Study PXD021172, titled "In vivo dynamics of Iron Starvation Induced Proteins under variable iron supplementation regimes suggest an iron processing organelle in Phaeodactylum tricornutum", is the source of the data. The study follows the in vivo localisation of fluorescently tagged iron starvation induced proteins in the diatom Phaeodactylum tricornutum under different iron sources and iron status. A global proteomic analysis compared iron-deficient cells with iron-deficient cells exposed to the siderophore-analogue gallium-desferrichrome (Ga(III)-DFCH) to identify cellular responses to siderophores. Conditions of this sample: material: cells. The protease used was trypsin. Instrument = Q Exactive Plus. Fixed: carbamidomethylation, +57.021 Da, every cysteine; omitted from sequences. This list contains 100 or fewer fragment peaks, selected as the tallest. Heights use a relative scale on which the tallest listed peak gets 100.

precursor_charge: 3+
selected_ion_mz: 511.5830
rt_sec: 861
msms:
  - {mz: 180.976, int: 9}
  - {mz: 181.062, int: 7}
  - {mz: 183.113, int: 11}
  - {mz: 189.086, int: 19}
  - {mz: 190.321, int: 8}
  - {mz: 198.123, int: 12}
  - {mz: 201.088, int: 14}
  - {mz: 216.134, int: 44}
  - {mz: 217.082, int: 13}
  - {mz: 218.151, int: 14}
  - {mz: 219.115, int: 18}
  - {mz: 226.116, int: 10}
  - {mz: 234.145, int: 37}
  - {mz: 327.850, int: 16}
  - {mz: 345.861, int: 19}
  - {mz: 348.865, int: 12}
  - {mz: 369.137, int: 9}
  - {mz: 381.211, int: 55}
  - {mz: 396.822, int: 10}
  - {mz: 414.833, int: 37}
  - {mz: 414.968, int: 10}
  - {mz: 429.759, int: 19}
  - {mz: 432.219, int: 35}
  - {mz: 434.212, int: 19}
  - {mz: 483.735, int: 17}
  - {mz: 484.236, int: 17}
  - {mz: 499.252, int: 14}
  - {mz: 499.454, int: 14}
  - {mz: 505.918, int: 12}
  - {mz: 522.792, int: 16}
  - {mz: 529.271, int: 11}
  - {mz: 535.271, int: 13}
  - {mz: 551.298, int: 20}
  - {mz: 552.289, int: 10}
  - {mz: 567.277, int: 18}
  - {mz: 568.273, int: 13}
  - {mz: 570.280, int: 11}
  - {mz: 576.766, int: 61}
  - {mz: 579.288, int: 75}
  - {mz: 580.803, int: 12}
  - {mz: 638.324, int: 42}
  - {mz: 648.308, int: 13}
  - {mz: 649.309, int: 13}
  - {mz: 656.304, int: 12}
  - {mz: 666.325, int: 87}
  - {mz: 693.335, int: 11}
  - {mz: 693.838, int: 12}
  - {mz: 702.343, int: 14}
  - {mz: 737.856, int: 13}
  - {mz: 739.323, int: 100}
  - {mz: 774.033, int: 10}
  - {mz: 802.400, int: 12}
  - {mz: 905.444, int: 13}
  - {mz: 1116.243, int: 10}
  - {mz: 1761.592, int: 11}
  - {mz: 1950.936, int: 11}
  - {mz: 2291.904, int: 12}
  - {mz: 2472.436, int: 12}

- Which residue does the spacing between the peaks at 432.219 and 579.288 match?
  Taking the difference yields 147.069, in agreement with phenylalanine (F), residue mass 147.068.

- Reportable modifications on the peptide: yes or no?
  Negative.

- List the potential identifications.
  RSTSFSKGDADFSK
Confidence in the match: confident, 99%
Competing matches: none

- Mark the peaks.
  y2 at 234.145, y3 at 381.211, y5 at 567.277, y7 at 739.323, y8²⁺ at 434.212, b4 at 432.219, b5 at 579.288, b6 at 666.325, b9²⁺ at 483.735, b11²⁺ at 576.766, y2-H2O at 216.134, b6-H2O at 648.308, a6 at 638.324, ST internal at 189.086, b9²⁺ 13C at 484.236

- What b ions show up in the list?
  b4, b5, b6, b9 and b11.

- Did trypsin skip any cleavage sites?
  After R1 and K7; 2 in total.

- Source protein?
  Uncharacterized protein (PTTT1_LOCUS39312, A0A8J9TIT4), residues 190 to 203.